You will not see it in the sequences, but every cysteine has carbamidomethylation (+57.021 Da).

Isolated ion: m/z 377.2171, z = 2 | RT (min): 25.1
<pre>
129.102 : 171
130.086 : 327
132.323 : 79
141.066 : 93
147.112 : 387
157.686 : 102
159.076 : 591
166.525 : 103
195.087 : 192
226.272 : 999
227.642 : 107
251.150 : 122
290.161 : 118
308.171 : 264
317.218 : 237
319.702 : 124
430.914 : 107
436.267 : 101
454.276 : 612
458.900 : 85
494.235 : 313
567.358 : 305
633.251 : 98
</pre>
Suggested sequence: DAIHGIK - 0.99
Elemental formula: C33H56N10O10
Precursor error: +2.1 ppm
Explained intensity: 68%
Neutral mass: 752.420 Da
Order not shown by the fragments: none
Labelled peaks: y1 147.112; y3 317.218; y4 454.276; y4²⁺ 227.642; y5 567.358; y6²⁺ 319.702; b5 494.235; y1-H2O 129.102; y1-NH3 130.086; y4-H2O 436.267; a2 159.076; int. HG 195.087; int. IH 251.150; int. IHG 308.171

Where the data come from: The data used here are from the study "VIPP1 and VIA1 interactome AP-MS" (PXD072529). The study's record names Synechocystis sp. PCC 6803 and Chlamydomonas reinhardtii. Sample conditions: extract: co-immunoprecipitation eluate, in-gel trypsin digest. Cleavage enzyme: trypsin. The spectra were recorded with HCD fragmentation.